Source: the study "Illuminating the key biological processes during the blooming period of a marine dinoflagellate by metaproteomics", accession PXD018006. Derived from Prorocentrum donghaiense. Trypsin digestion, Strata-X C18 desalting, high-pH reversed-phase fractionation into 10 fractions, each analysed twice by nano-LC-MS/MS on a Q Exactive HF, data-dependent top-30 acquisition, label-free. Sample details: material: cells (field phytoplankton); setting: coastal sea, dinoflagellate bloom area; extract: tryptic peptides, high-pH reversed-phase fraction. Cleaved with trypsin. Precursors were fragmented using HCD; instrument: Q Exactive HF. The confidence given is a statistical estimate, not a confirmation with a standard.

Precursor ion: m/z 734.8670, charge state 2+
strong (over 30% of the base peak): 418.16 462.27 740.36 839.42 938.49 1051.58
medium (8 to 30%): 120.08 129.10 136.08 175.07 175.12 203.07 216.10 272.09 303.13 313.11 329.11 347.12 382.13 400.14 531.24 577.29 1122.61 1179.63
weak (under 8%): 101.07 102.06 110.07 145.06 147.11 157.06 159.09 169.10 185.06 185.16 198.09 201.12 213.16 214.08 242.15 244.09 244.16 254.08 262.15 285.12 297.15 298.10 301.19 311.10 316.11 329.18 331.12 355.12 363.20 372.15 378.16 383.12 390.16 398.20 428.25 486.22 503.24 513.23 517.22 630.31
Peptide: DSSGAIVVYDVTSR (prob. 0.99)
Mods: none
Molecular formula: C62H101N17O24
Calculated mass: 1467.7205 Da
Precursor error: -0.7 ppm
Bonds covered: 12 of 13
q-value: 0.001
Measured neutral mass: 1467.719 Da
Ions assigned: 175.12 y(1), 262.15 y(2), 363.20 y(3), 462.27 y(4), 577.29 y(5), 740.36 y(6), 839.42 y(7), 938.49 y(8), 1051.58 y(9), 1122.61 y(10), 1179.63 y(11), 203.07 b(2), 347.12 b(4), 418.16 b(5), 531.24 b(6), 630.31 b(7), 185.06 b(2)-H2O, 272.09 b(3)-H2O, 329.11 b(4)-H2O, 400.14 b(5)-H2O, 513.23 b(6)-H2O, 175.07 a(2), 390.16 a(5), 503.24 a(6), 145.06 SG internal, 185.16 IV-CO internal, 198.09 SGA-H2O internal, 201.12 VT internal, 213.16 IV internal, 216.10 SGA internal, 242.15 GAI internal, 303.13 SSGA internal, 329.18 SGAI internal, 378.16 VYD internal, 136.08 imm. Y